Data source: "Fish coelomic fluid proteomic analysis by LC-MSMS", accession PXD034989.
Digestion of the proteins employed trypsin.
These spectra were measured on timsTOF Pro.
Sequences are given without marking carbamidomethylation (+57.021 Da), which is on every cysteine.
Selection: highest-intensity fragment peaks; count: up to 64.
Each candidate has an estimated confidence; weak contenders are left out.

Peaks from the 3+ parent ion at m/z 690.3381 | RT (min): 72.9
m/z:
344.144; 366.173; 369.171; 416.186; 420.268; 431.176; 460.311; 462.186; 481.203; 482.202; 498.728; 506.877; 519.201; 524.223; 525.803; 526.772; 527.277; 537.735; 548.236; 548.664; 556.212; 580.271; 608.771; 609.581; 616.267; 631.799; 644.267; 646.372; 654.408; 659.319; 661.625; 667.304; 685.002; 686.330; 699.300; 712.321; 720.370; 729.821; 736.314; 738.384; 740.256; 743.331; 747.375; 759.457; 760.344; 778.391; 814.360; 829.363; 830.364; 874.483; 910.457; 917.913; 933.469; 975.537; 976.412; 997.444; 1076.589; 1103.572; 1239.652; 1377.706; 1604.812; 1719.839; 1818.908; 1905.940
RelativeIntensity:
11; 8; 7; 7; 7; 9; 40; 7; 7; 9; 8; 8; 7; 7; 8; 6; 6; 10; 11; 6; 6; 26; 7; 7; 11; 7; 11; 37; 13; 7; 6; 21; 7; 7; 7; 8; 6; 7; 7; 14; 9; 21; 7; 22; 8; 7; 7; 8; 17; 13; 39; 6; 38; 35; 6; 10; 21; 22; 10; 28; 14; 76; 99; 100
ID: YSVDEVHYTTDIADVLTK [99%]
PTMs: none | Elemental formula: C92H141N21O33 | Monoisotopic mass: 2068.0001 Da | Share of listed intensity explained: 52% | Backbone bonds with an ion: 12 of 17 | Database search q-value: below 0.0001 | Neutral mass: 2067.992 Da | Order not fixed by the main ion series: V6-H7, A13-D14, V15-K18
Matched peaks: 460.31 (y_4), 646.37 (y_6), 759.46 (y_7), 874.48 (y_8), 975.54 (y_9), 1076.59 (y_10), 1239.65 (y_11), 738.38 (y_13(2+)), 1604.81 (y_14), 1719.84 (y_15), 1818.91 (y_16), 1905.94 (y_17), 830.36 (b_7), 712.32 (b_12(2+)), 344.14 (int VDE), 366.17 (int EVH), 431.18 (int SVDE), 481.20 (int DEVH)